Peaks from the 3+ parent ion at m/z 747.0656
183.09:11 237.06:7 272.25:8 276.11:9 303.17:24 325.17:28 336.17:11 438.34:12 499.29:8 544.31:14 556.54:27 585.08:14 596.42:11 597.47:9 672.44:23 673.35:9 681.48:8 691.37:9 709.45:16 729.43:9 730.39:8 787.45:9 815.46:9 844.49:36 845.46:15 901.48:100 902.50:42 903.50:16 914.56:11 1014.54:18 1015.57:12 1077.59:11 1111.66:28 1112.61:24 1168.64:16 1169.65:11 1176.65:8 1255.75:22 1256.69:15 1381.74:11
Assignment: TGLPVQIFQSGPLGGDQQIGAR
Reliability: 0.99
PTMs: none
Chemical formula: C98H159N29O31
Error: -0.3 ppm
Intensity explained: 74%
Backbone bonds with an ion: 13 of 21
Residues whose order the peaks leave open: T1-L3, P4-Q6, F8-Q9, Q18-I19, G20-R22
Fragment assignments: [(272.25, "b3"), (303.17, "y3"), (544.31, "y5"), (556.54, "y11²⁺"), (585.08, "y12²⁺"), (596.42, "b6"), (672.44, "y6"), (673.35, "y6 13C"), (681.48, "a7"), (691.37, "b7-H2O"), (709.45, "b7"), (787.45, "y7"), (844.49, "y8"), (845.46, "y8 13C"), (901.48, "y9"), (902.50, "y9 13C"), (1014.54, "y10"), (1015.57, "y10 13C"), (1111.66, "y11"), (1112.61, "y11 13C"), (1168.64, "y12"), (1169.65, "y12 13C"), (1255.75, "y13"), (1256.69, "y13 13C")]

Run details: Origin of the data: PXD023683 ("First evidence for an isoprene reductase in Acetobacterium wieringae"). Sample details: organism: enrichment culture (Acetobacterium wieringae and Comamonas sp.); material: cells; medium: H2/bicarbonate minimal medium; treatment: no isoprene; time: 10 days. Enzyme used for proteolysis: trypsin. The mass spectrometer used was Orbitrap Fusion Lumos, with HCD as the fragmentation method. Fragments were measured at unit resolution, so match them within 0.5 m/z.